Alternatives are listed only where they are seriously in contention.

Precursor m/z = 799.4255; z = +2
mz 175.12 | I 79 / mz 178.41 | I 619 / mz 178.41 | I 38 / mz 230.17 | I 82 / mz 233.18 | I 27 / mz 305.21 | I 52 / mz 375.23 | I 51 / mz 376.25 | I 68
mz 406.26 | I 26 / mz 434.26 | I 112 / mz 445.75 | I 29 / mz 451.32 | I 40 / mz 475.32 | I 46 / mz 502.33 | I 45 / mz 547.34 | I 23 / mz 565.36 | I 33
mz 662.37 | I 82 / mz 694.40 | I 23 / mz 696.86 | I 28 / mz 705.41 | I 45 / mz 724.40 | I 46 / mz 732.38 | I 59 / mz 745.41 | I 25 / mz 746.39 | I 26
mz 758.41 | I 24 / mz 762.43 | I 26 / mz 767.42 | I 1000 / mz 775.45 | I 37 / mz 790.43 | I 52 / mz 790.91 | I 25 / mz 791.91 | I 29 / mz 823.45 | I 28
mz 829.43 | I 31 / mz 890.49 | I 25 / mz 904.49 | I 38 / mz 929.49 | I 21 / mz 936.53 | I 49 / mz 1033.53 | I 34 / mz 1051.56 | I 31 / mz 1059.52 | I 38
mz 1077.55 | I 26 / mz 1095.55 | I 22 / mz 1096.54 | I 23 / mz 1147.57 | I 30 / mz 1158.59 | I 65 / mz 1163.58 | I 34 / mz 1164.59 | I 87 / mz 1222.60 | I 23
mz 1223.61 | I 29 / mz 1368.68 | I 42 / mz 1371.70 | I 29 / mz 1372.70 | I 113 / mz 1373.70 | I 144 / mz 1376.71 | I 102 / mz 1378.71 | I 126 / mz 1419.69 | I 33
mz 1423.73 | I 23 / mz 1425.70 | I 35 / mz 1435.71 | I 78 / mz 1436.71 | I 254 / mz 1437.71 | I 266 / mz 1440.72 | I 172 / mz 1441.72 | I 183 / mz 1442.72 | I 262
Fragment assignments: y1 +R (175.12) | y6 (746.39) | y10 (1222.60) | b1 +(tmtpro)-A (376.25) | b2 +V (475.32) | b4 +TE (705.41) | b10 (1423.73) | y7-CH4SO (829.43) | y9-CH4SO (1059.52) | y10-CH4SO (1158.59) | prec-CH4SO^2 (767.42) | prec-NH3^2 (790.91) | cleaved tag (305.21) | y10 isotope (1223.61)
Putative peptide: (tmtpro)-AVTEM(ox)LQLC(cam)GR
Chance of being right: 0.90
PTMs: a TMTpro tag on the N-terminus, oxidation on M5 and carbamidomethylation on C9 | Molecular formula: C60[13C]7H117N17[15N]2O21S2 | Theoretical neutral mass: 1596.8288 Da | Explained intensity: 29% | Cleavages seen: 5 of 10 | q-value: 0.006 | Source protein: Kinetochore-associated protein NSL1 homolog (NSL1, Q96IY1) | Location: 45-55 | Measured neutral mass: 1596.836 Da | Order not shown by the fragments: T3-E4, L6-G10

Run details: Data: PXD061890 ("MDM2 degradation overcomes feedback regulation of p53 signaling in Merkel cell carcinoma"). The biological source of the sample is Homo sapiens. Proteins were subjected to digestion with trypsin. Instrument = Orbitrap Fusion Lumos; fragmentation = HCD.